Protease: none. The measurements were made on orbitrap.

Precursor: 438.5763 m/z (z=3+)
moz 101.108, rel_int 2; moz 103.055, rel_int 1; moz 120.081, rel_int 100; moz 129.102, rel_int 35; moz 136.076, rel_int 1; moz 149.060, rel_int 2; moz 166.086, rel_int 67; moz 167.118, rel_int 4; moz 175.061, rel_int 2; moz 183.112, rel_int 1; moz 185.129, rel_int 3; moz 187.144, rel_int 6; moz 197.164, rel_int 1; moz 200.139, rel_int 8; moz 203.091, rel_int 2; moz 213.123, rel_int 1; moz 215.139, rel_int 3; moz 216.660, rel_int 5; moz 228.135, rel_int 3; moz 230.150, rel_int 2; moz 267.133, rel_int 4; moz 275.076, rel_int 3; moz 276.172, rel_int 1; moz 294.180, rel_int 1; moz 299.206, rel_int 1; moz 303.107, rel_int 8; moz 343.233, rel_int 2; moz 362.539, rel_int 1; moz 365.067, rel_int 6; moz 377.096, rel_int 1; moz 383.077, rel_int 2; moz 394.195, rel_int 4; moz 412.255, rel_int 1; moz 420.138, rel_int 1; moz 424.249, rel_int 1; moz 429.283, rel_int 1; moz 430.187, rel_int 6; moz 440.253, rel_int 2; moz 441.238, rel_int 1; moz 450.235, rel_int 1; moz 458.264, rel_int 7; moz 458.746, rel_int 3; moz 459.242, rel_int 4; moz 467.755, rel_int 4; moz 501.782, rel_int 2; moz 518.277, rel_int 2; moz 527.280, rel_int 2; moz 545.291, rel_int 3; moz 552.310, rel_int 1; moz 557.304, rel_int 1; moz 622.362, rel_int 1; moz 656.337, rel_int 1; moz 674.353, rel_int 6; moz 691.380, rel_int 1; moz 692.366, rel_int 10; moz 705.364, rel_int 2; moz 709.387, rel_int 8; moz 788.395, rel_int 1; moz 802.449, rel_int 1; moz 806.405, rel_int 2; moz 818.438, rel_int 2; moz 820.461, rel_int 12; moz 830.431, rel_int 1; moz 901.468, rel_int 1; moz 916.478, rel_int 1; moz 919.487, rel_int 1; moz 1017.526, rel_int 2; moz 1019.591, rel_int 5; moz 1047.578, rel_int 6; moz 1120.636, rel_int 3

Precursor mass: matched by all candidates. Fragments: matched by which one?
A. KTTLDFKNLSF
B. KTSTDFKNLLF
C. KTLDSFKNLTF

C, i.e. KTLDSFKNLTF.

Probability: 99%
Fragment ions: y1 = 166.086, y2 = 267.133, y5 = 622.362, b2 = 230.150, b3 = 343.233, b4 = 458.264, b5 = 545.291, b6 = 692.366, b7 = 820.461, b8^2+ = 467.755, b9 = 1047.578, b2-NH3 = 213.123, b4-H2O = 440.253, b4-NH3 = 441.238, b5-H2O = 527.280, b6-H2O = 674.353, b7-H2O = 802.449, b8-H2O = 916.478, b8-H2O^2+ = 458.746, b8-NH3^2+ = 459.242, a1 = 101.108, a9 = 1019.591, int TL-CO = 187.144, int NL-CO = 200.139, int TL = 215.139, int NL = 228.135, int FK = 276.172, F immonium = 120.081